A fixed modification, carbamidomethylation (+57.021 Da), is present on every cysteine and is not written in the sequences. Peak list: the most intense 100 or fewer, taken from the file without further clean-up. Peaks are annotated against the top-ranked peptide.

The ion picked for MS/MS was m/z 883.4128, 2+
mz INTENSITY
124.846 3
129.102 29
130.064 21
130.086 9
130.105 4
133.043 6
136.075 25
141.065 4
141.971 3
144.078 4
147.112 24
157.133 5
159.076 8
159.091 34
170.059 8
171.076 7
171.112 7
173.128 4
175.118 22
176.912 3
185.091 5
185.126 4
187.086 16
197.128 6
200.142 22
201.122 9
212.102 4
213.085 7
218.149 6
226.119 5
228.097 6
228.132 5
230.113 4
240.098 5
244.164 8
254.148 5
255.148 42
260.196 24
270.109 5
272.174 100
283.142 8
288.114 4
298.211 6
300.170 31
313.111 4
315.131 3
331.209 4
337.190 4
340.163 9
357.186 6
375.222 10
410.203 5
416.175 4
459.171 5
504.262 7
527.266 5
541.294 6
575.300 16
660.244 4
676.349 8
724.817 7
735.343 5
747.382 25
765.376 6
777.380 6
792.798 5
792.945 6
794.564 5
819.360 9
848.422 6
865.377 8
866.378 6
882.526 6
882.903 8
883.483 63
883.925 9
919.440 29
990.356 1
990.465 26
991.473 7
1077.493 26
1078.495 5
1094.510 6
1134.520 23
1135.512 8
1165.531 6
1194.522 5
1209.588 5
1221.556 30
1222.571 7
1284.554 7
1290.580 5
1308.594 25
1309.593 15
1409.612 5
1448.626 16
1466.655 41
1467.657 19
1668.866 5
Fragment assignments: 147.11 = y1 | 260.20 = y2 | 375.22 = y3 | 504.26 = y4 | 575.30 = y5 | 676.35 = y6 | 747.38 = y7 | 919.44 = y9 | 990.47 = y10 | 1077.49 = y11 | 1134.52 = y12 | 1221.56 = y13 | 1308.59 = y14 | 1409.61 = y15 | 1466.66 = y16 | 300.17 = b2 | 357.19 = b3 | 129.10 = y1-18 | 130.09 = y1-17 | 1290.58 = y14-18 | 1448.63 = y16-18 | 724.82 = y16-18^2+ | 527.27 = b5-18 | 272.17 = a2 | 141.07 = internal GT-18 | 159.08 = internal GT | 171.11 = internal LG | 315.13 = internal AGDA | 159.09 = immonium W | 130.11 = y1-18 iso1 | 991.47 = y10 iso1 | 1078.50 = y11 iso1 | 1309.59 = y14 iso1 | 1467.66 = y16 iso1
Possible peptides:
#1 WLGTSSGSAGDATAEDIK [confident]
Modifications: none; Elemental formula: C74H116N20O30; Calculated mass: 1764.8166 Da; Error: -3.2 ppm; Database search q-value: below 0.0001; Taxon: Phaeodactylum tricornutum; Residues the ladder does not order: W1-L2, G10-D11

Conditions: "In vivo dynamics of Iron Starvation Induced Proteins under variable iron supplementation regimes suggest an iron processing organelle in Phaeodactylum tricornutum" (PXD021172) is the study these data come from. Species of origin: Phaeodactylum tricornutum. Experimental condition: material: cells. The sample was digested using trypsin. Instrument for these spectra: Q Exactive Plus.